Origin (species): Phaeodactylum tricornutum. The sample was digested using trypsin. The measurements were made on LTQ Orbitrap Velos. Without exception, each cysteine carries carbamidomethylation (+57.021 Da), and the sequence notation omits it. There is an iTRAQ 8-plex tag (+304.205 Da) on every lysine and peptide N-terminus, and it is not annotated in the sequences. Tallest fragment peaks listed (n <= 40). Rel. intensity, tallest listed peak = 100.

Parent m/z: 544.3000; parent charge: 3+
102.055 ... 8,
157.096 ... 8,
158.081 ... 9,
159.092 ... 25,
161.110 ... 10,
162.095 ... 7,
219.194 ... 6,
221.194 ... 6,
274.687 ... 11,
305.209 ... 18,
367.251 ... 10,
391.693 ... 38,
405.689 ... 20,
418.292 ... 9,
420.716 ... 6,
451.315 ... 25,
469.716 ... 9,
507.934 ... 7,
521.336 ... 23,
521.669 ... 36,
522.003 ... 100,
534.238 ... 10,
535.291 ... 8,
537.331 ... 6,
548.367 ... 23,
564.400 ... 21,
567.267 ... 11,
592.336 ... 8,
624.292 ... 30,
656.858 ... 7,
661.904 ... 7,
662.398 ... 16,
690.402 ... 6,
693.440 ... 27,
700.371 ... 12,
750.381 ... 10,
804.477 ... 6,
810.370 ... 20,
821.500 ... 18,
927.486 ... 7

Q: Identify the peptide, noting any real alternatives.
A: DM[+15.9949]GWQEKL
Probability correct: 0.90

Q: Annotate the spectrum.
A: 102.06 = imm E, 159.09 = imm W, 305.21 = intact tag, 564.40 = y2, 567.27 = b2, 624.29 = b3, 690.40 = internal QEK, 693.44 = y3, 750.38 = b7²⁺, 804.48 = y4-NH3, 810.37 = b4, 821.50 = y4